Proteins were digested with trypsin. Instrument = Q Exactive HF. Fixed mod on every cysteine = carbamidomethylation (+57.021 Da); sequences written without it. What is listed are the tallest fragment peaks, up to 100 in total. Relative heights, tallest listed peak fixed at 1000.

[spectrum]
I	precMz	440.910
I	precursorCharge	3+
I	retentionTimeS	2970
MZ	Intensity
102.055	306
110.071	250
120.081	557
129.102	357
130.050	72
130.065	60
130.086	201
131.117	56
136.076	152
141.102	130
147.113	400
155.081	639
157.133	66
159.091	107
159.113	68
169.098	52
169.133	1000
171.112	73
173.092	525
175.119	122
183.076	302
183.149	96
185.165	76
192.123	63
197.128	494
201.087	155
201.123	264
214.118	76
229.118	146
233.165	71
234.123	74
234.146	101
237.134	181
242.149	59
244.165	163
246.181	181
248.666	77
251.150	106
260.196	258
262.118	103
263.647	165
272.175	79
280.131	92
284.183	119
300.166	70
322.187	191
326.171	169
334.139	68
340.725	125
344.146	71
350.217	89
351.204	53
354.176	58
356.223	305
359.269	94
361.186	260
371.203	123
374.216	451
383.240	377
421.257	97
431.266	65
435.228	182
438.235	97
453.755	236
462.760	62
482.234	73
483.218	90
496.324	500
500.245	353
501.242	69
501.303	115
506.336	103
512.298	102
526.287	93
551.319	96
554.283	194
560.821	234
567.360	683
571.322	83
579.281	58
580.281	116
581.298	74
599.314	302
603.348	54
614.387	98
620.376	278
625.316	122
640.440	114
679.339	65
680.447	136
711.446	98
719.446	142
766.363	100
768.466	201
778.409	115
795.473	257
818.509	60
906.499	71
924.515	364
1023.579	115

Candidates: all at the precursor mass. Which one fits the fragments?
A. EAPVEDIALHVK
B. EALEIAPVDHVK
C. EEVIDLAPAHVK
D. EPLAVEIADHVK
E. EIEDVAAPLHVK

EAPVEDIALHVK, choice A.

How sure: 99%
Peaks accounted for:
* 102.06 = a1
* 110.07 = immonium H
* 129.10 = y1-18
* 130.09 = y1-17
* 147.11 = y1
* 173.09 = a2
* 183.08 = b2-18
* 192.12 = y3^2
* 201.09 = b2
* 246.18 = y2
* 248.67 = y4^2
* 280.13 = b3-18
* 284.18 = y5^2
* 322.19 = internal ALH
* 326.17 = internal PVE
* 340.73 = y6^2
* 344.15 = internal VED
* 350.22 = internal LHV
* 374.22 = y10^3
* 383.24 = y3
* 421.26 = internal ALHV
* 435.23 = prec-17^3
* 453.76 = y8-18^2
* 462.76 = y8^2
* 496.32 = y4
* 512.30 = y9^2
* 554.28 = internal PVEDI
* 560.82 = y10^2
* 567.36 = y5
* 625.32 = internal PVEDIA
* 680.45 = y6
* 795.47 = y7
* 906.50 = y8-18
* 924.52 = y8
* 1023.58 = y9
Probably mixed in: KGNAEVVNFVLK/3 at m/z 439.92, with y2 260.20, b3 300.17, b4 371.20, b5 500.25, y4 506.34, b6 599.31, y5 620.38, y6 719.45, y7 818.51